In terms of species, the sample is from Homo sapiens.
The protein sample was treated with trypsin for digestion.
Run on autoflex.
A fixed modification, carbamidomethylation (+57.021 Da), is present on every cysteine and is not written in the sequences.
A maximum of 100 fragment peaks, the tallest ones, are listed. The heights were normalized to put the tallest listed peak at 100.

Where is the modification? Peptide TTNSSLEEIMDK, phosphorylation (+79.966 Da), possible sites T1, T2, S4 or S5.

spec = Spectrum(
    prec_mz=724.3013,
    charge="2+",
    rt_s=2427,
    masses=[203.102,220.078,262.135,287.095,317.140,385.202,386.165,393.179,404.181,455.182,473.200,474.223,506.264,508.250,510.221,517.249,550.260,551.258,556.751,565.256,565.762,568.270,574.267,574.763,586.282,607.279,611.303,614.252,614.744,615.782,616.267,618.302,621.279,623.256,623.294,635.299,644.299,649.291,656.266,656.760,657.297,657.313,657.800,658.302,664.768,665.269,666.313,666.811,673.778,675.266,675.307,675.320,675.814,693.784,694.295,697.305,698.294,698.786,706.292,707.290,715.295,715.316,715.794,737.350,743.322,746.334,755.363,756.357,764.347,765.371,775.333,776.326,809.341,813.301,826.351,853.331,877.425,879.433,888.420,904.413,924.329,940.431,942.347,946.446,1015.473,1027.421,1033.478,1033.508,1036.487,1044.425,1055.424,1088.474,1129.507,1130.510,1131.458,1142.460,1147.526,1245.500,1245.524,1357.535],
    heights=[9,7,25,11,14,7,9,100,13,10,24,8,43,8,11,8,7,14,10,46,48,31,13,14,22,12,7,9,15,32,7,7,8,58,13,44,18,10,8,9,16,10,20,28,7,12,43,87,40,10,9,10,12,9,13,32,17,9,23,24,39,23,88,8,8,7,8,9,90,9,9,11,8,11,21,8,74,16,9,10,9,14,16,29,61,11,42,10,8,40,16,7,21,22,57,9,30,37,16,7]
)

Compatible with b4 at 404.181 and y8 at 1044.425: S5. Not compatible: S4. The modification must be on S5, not on T2, to fit y10 2+ at 623.256, y8 at 1044.425 and y9 at 1131.458. The evidence from y10 2+ at 623.256, y8 at 1044.425 and y9 at 1131.458 fits S5 and not T1. The peptide is TTNSS[Phospho]LEEIMDK; the site is S5.

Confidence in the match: 99%
Ions assigned:
203.102,b2
262.135,y2
317.140,b3
386.165,b4-H2O
393.179,y3
404.181,b4
473.200,b5-H3PO4
506.264,y4
517.249,y9-H3PO4 2+
574.267,y10-H3PO4 2+
586.282,b6-H3PO4
614.252,y10-H2O 2+
614.744,y10-NH3 2+
623.256,y10 2+
635.299,y5
664.768,y11-H2O 2+
665.269,y11-NH3 2+
673.778,y11 2+
675.320,precursor-H3PO4 2+
715.295,precursor-H2O 2+
715.316,b7-H3PO4
715.794,precursor-NH3 2+
746.334,y6-H2O
764.347,y6
813.301,b7
877.425,y7
924.329,b8-H2O
942.347,b8
946.446,y8-H3PO4
1033.478,y9-H3PO4
1044.425,y8
1055.424,b9
1088.474,b10-H3PO4
1131.458,y9
1147.526,y10-H3PO4
1245.500,y10